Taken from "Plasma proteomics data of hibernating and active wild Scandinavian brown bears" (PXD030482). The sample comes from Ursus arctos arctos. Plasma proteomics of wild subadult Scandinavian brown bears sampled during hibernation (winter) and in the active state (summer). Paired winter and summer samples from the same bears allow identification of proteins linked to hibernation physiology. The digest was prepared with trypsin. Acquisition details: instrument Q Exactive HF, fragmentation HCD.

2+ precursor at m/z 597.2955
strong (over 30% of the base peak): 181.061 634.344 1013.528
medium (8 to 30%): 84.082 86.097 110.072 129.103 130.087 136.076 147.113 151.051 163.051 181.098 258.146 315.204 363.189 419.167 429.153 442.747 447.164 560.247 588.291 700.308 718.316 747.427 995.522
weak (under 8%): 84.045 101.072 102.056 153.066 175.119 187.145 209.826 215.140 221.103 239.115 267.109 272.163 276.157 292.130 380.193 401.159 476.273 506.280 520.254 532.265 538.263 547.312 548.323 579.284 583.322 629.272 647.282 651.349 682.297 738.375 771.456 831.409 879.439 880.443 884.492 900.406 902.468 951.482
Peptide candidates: unassigned